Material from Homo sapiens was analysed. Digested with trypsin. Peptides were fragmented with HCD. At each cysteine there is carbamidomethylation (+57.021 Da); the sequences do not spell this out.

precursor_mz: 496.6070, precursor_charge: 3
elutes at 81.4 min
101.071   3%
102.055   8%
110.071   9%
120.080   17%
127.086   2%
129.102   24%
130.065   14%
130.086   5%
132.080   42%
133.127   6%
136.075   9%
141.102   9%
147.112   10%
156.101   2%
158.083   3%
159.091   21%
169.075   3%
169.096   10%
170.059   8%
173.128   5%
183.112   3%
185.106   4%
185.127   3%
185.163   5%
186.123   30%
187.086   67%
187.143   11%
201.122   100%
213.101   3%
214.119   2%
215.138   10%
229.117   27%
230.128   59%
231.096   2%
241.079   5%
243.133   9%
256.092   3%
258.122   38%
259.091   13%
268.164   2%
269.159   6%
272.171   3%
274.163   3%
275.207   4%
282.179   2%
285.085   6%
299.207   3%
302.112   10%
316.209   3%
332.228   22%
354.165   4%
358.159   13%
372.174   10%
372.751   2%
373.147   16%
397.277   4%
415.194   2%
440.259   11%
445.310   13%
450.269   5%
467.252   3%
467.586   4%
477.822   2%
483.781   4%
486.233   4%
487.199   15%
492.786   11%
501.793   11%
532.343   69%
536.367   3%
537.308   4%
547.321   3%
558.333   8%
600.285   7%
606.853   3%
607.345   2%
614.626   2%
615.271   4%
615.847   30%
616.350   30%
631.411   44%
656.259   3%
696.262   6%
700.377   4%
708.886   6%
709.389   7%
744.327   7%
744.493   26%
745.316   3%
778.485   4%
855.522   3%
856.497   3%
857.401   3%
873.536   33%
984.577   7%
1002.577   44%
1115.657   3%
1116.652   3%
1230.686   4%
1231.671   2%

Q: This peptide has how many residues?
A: 13 residues in total.

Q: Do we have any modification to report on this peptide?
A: Nope.

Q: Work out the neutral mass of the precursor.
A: 1486.799 Da, obtained as 3 × (m/z − 1.00728).

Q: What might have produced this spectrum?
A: AWDIEELVSLGKK
Conf.: 99%
Other candidates: -

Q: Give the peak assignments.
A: Imm-E at 102.055 | y1-H2O+ at 129.102 | y1-NH3+ at 130.086 | y1+ at 147.112 | Imm-W at 159.091 | int SL-CO at 173.128 | int SL-H2O at 183.112 | int GK at 186.123 | int SL at 201.122 | int IE-CO at 215.138 | int DI at 229.117 | a2+ at 230.128 | int EE-CO at 231.096 | int EE-H2O at 241.079 | int IE at 243.133 | b2+ at 258.122 | int EE at 259.091 | y2+ at 275.207 | int LGK at 299.207 | int WD at 302.112 | y6++ at 316.209 | y3+ at 332.228 | int IEE-H2O at 354.165 | int DIE at 358.159 | int IEE at 372.174 | y7++ at 372.751 | b3+ at 373.147 | int WDI at 415.194 | y4+ at 445.310 | b4+ at 486.233 | int DIEE at 487.199 | y9-H2O++ at 492.786 | y9++ at 501.793 | y5+ at 532.343 | y10++ at 558.333 | b5+ at 615.271 | y11++ at 615.847 | y11++ iso1 at 616.350 | y6+ at 631.411 | y12-NH3++ at 700.377 | y12++ at 708.886 | y12++ iso1 at 709.389 | y7+ at 744.493 | y8-H2O+ at 855.522 | b7+ at 857.401 | y8+ at 873.536 | y9+ at 1002.577 | y10+ at 1115.657 | y10+ iso1 at 1116.652 | y11+ at 1230.686

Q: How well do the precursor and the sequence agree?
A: theoretical_mz=496.6083; error=-2.7 ppm.

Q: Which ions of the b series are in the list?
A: b2, b3, b4, b5 and b7.